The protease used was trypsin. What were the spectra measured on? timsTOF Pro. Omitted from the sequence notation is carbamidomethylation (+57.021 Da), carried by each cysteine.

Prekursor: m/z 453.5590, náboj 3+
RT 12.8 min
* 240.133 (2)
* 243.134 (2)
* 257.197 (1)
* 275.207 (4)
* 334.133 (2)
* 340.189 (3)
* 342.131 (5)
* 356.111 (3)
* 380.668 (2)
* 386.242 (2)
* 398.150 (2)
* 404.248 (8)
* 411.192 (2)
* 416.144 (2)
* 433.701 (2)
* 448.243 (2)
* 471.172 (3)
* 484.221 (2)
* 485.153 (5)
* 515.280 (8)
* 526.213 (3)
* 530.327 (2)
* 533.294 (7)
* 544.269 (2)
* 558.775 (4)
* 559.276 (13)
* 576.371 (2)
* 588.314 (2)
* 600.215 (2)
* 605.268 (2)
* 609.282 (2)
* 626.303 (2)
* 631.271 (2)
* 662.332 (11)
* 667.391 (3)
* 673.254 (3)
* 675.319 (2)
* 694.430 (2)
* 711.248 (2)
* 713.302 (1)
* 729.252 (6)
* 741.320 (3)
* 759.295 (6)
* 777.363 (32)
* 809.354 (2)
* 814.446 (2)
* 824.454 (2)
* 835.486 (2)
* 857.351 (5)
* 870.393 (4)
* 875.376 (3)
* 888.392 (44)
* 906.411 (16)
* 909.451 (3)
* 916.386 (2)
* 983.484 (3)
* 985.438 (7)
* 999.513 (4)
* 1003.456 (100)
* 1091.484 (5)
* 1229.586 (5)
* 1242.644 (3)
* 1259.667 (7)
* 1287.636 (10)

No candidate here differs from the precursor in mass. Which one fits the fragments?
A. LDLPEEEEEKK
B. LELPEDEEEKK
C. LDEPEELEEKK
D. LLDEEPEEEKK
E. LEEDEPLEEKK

B: LELPEDEEEKK. Series b and y, matched ions: 4 for A, 9 for B, 4 for C, 4 for D and 6 for E.

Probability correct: 0.99
Peak labels:
| m/z | ion |
|---|---|
| 243.134 | b2 |
| 257.197 | y2-H2O |
| 275.207 | y2 |
| 340.189 | internal-ELP |
| 342.131 | internal-PED |
| 380.668 | y6-NH3++ |
| 386.242 | y3-H2O |
| 404.248 | y3 |
| 471.172 | internal-PEDE |
| 515.280 | y4-H2O |
| 533.294 | y4 |
| 558.775 | y9++ |
| 600.215 | internal-PEDEE |
| 662.332 | y5 |
| 777.363 | y6 |
| 888.392 | y7-H2O |
| 906.411 | y7 |
| 985.438 | y8-H2O |
| 1003.456 | y8 |